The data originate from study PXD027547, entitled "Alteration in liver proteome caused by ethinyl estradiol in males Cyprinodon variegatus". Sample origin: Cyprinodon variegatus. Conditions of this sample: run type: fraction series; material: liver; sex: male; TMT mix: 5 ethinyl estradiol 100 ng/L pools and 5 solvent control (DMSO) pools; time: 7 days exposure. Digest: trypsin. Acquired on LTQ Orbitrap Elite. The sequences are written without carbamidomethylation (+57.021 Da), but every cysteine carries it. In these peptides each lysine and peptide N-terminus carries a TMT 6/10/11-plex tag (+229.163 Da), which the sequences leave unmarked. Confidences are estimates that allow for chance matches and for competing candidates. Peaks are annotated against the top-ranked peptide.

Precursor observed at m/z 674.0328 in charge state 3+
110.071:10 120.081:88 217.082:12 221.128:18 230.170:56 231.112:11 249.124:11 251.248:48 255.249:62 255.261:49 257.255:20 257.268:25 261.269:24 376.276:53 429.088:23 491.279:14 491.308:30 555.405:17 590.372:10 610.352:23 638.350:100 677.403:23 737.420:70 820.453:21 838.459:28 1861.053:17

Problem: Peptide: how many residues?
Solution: A total of 15 residues.

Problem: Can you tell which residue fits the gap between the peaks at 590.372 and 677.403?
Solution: Measured gap 87.031 versus residue mass 87.032: a match to serine (S).

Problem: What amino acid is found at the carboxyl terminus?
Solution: K, lysine.

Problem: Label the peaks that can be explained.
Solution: {"y1": 376.276, "y2": 491.308, "y3": 590.372, "y4": 677.403, "b3": 491.279, "b4": 638.350, "b5": 737.420, "b6": 838.459, "b6-18": 820.453, "a4": 610.352, "internal-TD": 217.082, "internal-TF-28": 221.128, "internal-TF-18": 231.112, "internal-TF": 249.124, "imm F": 120.081, "tag ion": 230.170}

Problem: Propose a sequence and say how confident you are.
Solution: GFGFVTFTDAASVDK
Chance of being right: 99%

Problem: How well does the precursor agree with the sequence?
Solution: +2.3 ppm, based on a calculated m/z of 674.0312.

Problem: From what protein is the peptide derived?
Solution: RNA-binding protein Musashi homolog 2 (A0A3Q2D790), residues 63 to 77 (not unique: other genes encoding it, 3).

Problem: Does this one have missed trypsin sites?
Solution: There are none.